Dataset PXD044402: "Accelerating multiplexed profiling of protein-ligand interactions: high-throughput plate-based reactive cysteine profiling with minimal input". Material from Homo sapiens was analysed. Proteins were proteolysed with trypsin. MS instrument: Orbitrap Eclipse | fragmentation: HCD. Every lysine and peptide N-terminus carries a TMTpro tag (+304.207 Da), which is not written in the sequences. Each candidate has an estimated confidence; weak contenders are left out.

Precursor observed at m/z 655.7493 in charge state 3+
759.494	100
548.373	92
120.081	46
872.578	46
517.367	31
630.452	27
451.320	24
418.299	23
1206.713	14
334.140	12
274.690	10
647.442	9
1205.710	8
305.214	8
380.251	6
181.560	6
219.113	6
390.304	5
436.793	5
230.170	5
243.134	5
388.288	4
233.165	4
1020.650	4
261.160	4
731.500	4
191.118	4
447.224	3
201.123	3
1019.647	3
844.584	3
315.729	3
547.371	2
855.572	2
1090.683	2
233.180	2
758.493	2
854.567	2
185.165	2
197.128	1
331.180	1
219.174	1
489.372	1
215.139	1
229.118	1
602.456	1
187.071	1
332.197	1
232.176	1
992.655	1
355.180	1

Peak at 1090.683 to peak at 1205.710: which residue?
The residue mass of aspartate (D) is 115.027, which matches the gap of 115.027.

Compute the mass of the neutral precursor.
By the relation M = (m/z − 1.00728) × 3, M is 1964.226 Da.

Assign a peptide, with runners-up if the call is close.
IVLELFADIVPK [99%]

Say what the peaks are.
120.081: Imm-F, 187.071: int AD, 191.118: int FA-CO, 197.128: int VP, 201.123: int DI-CO, 215.139: int LE-CO, 219.113: int FA, 229.118: int DI, 233.165: int LF-CO, 243.134: int LE, 261.160: int LF, 274.690: y2++, 305.214: tag ion, 332.197: int LFA, 334.140: int FAD, 390.304: a1, 418.299: b1, 447.224: int LFAD, 451.320: y1, 489.372: a2, 517.367: b2, 548.373: y2, 602.456: a3, 630.452: b3, 647.442: y3, 731.500: a4, 759.494: b4, 844.584: a5, 854.567: b5-H2O, 872.578: b5, 1019.647: b6, 1090.683: b7, 1205.710: b8